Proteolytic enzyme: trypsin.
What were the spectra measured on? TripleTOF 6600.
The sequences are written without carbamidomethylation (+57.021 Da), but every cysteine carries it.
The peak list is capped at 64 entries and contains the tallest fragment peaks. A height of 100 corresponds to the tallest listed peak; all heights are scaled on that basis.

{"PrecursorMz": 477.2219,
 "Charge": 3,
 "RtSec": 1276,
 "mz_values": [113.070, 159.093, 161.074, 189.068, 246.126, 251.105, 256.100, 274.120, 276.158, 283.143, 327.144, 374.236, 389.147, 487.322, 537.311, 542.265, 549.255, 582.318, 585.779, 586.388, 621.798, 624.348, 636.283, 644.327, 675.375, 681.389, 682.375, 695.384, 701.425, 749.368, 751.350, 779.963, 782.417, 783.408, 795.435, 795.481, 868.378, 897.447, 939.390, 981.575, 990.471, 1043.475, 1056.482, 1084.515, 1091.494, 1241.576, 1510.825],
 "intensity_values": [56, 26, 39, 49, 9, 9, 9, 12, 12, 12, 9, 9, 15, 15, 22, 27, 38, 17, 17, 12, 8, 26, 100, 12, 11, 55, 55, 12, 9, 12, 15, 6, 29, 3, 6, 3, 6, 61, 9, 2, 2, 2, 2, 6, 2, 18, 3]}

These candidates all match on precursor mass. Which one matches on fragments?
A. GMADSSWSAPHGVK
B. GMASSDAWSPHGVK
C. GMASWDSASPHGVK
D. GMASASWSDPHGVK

C. Matches (b and y ions) = 5 for A, 6 for B, 9 for C and 5 for D.

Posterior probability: 99%
Peak annotations: 537.311 (y5) | 624.348 (y6) | 695.384 (y7) | 782.417 (y8) | 897.447 (y9) | 542.265 (y10++) | 585.779 (y11++) | 1241.576 (y12) | 189.068 (b2) | 161.074 (a2) | 389.147 (SWD internal) | 159.093 (Imm-W)